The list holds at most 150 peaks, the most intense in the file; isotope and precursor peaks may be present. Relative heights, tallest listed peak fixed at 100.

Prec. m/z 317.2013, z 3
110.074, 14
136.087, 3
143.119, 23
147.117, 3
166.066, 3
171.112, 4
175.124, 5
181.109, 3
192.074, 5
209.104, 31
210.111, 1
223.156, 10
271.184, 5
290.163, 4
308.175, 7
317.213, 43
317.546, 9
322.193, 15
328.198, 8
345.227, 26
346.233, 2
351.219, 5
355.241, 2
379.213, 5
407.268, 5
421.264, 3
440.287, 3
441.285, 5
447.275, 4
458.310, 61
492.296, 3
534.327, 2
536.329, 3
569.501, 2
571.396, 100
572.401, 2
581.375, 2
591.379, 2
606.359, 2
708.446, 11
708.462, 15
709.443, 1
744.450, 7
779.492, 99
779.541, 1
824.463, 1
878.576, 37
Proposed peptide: AVAHILGIR
Assignment confidence: very strong
Modified residues: none; Molecular formula: C43H76N14O10; Calculated mass: 948.5869 Da; Precursor error: -5.1 ppm; Intensity explained: 68%; Bond coverage: 5 of 8; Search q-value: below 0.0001; Residues whose order the peaks leave open: A1-V2, G7-R9
Peaks accounted for: imm H at 110.07; a2 at 143.12; b2 at 171.11; int. AH-CO at 181.11; int. AH at 209.10; int. VAH at 308.18; y3-NH3 at 328.20; y3 at 345.23; y3 M+1 at 346.23; a4 at 351.22; b4 at 379.21; y4-NH3 at 441.29; y4 at 458.31; b5 at 492.30; y5 at 571.40; y5 M+1 at 572.40; y6 at 708.46; y7 at 779.49

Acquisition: Proteolytic enzyme: trypsin.